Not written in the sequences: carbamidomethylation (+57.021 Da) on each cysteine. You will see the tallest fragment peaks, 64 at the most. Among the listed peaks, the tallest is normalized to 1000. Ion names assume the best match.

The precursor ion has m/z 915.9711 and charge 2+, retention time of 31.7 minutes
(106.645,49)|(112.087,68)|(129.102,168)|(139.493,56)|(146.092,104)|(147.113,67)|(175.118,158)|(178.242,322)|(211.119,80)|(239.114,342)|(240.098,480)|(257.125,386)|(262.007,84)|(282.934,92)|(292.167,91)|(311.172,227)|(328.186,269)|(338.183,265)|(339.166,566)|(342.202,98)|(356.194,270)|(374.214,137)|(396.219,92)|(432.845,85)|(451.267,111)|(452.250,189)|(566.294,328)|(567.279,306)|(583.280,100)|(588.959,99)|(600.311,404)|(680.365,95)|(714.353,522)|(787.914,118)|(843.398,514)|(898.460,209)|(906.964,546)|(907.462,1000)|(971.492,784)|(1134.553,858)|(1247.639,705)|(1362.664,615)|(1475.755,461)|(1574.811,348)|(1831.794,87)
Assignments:
m/z 175.118: y1 +R
m/z 374.214: y3 +QA
m/z 600.311: y5 +PE
m/z 714.353: y6 +N
m/z 843.398: y7 +E
m/z 971.492: y8 +K
m/z 1134.553: y9 +Y
m/z 1247.639: y10 +L
m/z 1362.664: y11 +D
m/z 1475.755: y12 +L
m/z 1574.811: y13 +V
m/z 787.914: y13²⁺
m/z 257.125: b2 +QQ
m/z 356.194: b3 +V
m/z 583.280: y5-NH3
m/z 239.114: b2-H2O
m/z 240.098: b2-NH3
m/z 338.183: b3-H2O
m/z 339.166: b3-NH3
m/z 451.267: b4-H2O
m/z 452.250: b4-NH3
m/z 566.294: b5-H2O
m/z 567.279: b5-NH3
m/z 680.365: b6-NH3
m/z 906.964: precursor-H2O²⁺
m/z 907.462: precursor-NH3²⁺
m/z 292.167: YK internal
m/z 328.186: VLD internal
m/z 342.202: LDL internal
m/z 112.087: immonium R-NH3
First choice: QQVLDLYKENPEQAR
How sure: secure
Theoretical neutral mass: 1829.9272 Da | Backbone bonds with an ion: 11 of 14 | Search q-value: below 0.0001 | Precursor neutral mass: 1829.928 Da

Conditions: Derived from Prevotella intermedia ATCC 25611 = DSM 20706. Sample details: strain: ATCC 25611; medium: brain-heart infusion and tryptic soy broth with hemin, vitamin K and cysteine; time: 24 h growth. Enzyme used for proteolysis: trypsin. The data come from Orbitrap Fusion Lumos.